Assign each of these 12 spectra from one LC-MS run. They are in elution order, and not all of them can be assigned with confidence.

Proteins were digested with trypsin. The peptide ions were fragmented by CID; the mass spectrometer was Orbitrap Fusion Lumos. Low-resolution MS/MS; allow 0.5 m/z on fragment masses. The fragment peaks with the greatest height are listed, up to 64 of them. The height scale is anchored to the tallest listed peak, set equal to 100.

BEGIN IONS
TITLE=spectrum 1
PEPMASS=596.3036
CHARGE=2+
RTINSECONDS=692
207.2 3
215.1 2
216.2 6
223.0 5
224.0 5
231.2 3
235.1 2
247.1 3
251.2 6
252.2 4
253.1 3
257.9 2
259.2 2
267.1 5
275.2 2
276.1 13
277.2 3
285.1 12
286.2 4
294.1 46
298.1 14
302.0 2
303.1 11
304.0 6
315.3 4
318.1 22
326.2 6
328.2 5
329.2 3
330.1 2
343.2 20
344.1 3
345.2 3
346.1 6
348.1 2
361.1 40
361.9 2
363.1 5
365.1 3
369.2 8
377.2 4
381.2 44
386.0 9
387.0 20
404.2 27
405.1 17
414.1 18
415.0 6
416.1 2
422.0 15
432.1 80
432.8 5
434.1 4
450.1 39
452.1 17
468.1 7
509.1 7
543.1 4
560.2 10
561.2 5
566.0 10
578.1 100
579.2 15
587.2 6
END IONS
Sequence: KSSEEAQKER
Estimated probability: 25%
Neutral mass: 1190.593 Da
Peak labels: b2 = 216.2 | b3-H2O = 285.1 | b3 = 303.1 | y6^2 or b7^2 = 381.2 | a4 = 404.2 | b4-H2O or y3-H2O = 414.1 | y3 or b4 = 432.1 | y4 = 560.2

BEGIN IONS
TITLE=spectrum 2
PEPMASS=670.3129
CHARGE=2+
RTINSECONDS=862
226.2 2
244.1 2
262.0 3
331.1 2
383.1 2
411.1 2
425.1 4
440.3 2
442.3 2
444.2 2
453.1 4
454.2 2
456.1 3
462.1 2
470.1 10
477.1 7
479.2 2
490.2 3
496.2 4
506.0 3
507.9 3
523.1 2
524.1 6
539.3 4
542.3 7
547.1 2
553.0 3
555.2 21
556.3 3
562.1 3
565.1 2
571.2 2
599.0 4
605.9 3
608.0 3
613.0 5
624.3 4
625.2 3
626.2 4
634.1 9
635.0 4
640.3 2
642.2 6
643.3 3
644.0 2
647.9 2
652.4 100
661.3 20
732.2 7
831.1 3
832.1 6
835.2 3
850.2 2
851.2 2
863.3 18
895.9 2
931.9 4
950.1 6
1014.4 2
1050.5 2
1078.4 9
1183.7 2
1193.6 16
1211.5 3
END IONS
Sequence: RFWGNAMSQDK
Estimated probability: 95%
Backbone bonds with an ion: 6 of 10 | Neutral mass: 1338.611 Da
Peak labels: y2-H2O = 244.1 | y2 = 262.0 | a3 = 462.1 | y4 = 477.1 | b3 = 490.2 | b4 = 547.1 | y5 = 608.0 | b6 = 732.2 | y8 = 850.2 | b7 = 863.3 | b9 = 1078.4 | b10 = 1193.6

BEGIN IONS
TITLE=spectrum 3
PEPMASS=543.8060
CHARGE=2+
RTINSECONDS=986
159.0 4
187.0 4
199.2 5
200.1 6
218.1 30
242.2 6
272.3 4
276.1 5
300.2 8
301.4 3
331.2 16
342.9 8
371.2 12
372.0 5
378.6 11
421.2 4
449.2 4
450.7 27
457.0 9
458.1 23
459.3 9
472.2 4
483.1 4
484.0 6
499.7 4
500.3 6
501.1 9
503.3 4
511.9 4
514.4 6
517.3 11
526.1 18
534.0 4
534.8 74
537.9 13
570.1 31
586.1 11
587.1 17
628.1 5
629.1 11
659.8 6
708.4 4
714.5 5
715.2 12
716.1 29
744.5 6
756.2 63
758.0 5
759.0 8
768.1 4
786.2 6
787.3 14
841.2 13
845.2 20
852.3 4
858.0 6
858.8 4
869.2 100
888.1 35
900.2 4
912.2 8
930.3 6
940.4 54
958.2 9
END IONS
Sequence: RGENIWIAK
Estimated probability: 90%
Backbone bonds with an ion: 7 of 8 | Neutral mass: 1085.597 Da
Peak labels: imm W = 159.0 | y2-H2O = 200.1 | y2 = 218.1 | y3 = 331.2 | b3 = 342.9 | b6^2 = 378.6 | b4 = 457.0 | y4 = 517.3 | p-H2O^2 = 534.8 | b5 = 570.1 | b6 = 756.2 | b7-NH3 = 852.3 | b7 = 869.2 | y8 = 930.3 | b8 = 940.4

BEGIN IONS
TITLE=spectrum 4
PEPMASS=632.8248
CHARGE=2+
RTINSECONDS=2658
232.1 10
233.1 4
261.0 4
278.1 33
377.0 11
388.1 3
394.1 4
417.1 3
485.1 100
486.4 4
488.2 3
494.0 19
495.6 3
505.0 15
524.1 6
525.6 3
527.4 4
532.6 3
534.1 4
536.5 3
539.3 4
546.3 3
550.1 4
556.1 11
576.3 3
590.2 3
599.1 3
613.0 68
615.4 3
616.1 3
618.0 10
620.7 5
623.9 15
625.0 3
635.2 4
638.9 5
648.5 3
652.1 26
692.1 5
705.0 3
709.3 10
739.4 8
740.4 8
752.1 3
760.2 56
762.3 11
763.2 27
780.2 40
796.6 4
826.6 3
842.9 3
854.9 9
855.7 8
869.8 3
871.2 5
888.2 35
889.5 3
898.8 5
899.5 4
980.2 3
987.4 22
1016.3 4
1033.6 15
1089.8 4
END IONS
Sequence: not identified
Neutral mass: 1263.635 Da

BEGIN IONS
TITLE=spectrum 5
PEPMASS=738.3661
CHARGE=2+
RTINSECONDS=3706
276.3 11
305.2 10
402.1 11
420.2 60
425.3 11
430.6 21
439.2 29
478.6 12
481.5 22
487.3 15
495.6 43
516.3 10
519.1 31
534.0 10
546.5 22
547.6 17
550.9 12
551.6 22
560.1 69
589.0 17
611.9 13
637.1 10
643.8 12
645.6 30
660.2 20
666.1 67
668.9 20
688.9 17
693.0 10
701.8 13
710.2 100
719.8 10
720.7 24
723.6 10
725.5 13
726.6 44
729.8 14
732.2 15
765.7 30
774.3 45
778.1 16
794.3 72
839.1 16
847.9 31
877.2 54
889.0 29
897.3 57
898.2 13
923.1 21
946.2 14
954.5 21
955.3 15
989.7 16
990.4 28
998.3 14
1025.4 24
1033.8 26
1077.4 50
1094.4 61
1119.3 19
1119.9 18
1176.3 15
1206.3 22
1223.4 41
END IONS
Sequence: unknown
Neutral mass: 1474.718 Da

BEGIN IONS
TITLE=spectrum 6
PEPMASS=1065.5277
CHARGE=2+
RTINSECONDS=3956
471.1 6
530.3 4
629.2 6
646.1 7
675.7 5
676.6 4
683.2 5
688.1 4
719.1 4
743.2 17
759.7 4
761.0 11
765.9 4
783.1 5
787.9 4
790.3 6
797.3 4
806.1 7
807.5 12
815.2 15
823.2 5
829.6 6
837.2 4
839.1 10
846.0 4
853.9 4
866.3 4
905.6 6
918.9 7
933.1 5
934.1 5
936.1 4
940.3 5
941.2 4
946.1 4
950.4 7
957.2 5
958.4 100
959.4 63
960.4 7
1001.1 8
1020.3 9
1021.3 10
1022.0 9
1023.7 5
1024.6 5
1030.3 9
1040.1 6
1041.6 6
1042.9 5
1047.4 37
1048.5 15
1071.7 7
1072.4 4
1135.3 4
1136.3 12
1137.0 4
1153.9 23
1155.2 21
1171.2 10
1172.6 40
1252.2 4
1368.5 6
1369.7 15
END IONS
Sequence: unidentified
Neutral mass: 2129.041 Da

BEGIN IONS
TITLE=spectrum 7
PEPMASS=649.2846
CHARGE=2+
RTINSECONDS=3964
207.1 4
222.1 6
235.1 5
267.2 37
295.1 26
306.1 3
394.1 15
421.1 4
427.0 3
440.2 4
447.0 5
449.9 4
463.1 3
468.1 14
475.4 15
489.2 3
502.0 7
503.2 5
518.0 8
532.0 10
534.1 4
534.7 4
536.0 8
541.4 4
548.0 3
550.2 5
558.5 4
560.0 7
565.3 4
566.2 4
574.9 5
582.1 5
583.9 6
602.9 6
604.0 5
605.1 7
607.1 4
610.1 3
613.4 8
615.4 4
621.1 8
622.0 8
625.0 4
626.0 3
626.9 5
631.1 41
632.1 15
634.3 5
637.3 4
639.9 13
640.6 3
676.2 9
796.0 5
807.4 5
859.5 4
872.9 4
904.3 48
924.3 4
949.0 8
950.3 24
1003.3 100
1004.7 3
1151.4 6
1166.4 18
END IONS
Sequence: MYVC[Nethylmaleimide]TSC[Nethylmaleimide]LK
Estimated probability: 95%
Backbone bonds with an ion: 5 of 8 | Neutral mass: 1296.555 Da
Peak labels: a2 = 267.2 | b2 = 295.1 | b3 = 394.1 | b4 = 622.0 | p-H2O^2 = 639.9 | y5 = 676.2 | y6 = 904.3 | y7 = 1003.3 | b8 = 1151.4 | y8 = 1166.4

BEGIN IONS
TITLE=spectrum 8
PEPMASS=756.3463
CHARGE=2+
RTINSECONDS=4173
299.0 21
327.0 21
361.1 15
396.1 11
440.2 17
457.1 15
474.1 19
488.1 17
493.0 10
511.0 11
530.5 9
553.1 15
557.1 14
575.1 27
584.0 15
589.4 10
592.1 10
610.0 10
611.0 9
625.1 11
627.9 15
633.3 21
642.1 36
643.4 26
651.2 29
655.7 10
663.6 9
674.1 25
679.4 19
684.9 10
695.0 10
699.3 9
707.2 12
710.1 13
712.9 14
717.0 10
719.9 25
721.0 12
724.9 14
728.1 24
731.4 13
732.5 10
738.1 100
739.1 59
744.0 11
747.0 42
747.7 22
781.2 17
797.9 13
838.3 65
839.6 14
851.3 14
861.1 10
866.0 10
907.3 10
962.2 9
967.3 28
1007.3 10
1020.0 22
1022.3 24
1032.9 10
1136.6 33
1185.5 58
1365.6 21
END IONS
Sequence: YYSMEGPNLYFK
Estimated probability: 80%
Neutral mass: 1510.678 Da
Peak labels: a2 = 299.0 | b2 = 327.0 | b3-H2O = 396.1 | y3 = 457.1 | y4-NH3 = 553.1 | b5 = 674.1 | p-H2O^2 = 747.0 | y6 = 781.2 | y7 = 838.3 | y8 = 967.3 | y10 = 1185.5 | b11 = 1365.6

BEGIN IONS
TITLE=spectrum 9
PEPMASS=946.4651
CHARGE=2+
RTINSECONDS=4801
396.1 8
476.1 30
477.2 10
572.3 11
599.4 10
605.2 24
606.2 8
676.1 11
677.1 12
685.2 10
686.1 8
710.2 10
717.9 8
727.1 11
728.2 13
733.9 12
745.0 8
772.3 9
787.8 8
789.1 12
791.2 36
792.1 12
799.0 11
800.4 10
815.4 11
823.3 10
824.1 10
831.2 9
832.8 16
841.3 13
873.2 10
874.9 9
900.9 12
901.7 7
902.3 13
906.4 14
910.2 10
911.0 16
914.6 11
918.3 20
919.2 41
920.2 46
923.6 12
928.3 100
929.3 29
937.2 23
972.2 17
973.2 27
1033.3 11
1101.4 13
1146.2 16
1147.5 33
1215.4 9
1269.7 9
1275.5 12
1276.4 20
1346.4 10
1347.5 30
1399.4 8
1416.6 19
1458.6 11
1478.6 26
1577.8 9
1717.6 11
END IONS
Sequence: no reliable match
Neutral mass: 1890.916 Da

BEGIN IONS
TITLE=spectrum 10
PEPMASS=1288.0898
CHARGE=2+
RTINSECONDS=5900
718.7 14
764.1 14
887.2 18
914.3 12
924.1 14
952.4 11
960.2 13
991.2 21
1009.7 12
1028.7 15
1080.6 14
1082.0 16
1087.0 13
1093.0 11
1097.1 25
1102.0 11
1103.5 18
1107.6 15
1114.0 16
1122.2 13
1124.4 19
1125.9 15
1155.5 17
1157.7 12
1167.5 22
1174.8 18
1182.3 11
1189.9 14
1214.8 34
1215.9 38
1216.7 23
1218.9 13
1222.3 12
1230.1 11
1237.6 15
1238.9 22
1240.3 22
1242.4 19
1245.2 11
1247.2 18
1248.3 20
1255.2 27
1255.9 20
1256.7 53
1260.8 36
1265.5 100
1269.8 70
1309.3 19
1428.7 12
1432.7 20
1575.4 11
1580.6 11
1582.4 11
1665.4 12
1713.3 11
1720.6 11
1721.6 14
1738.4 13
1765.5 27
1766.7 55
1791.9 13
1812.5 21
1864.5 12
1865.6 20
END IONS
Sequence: no confident match
Neutral mass: 2574.165 Da

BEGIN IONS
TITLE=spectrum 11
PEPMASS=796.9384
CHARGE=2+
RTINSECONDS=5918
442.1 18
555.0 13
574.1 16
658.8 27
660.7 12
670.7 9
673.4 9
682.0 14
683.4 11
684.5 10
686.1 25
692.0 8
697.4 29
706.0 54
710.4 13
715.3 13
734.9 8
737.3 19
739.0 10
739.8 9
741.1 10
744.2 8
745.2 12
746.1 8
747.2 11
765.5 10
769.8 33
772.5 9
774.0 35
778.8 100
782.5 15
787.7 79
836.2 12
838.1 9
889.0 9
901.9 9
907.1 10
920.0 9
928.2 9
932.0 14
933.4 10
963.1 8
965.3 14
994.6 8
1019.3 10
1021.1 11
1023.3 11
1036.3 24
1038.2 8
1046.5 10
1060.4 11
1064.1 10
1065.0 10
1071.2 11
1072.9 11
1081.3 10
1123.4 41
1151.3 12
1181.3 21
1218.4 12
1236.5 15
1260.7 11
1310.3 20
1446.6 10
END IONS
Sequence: VGTVISAEVYQIWK
Estimated probability: 98%
Backbone bonds with an ion: 8 of 13 | Neutral mass: 1591.862 Da
Peak labels: a5 = 442.1 | y4 = 574.1 | y5 = 737.3 | p-H2O^2 = 787.7 | y6 = 836.2 | y7 = 965.3 | y8 = 1036.3 | y9 = 1123.4 | y10 = 1236.5 | b13 = 1446.6

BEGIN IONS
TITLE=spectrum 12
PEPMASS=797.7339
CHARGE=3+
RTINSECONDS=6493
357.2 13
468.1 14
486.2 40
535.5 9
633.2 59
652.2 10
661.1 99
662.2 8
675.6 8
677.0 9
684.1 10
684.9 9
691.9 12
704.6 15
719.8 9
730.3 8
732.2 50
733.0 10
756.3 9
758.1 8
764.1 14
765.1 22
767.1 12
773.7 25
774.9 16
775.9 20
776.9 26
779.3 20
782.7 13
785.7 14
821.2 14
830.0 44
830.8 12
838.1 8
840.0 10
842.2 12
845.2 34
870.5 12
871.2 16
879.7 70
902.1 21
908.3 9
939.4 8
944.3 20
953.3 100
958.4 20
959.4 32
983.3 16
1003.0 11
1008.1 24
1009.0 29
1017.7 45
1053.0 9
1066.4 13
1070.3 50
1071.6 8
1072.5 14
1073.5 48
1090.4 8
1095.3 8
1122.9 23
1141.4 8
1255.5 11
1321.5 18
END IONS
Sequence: no reliable match
Neutral mass: 2390.180 Da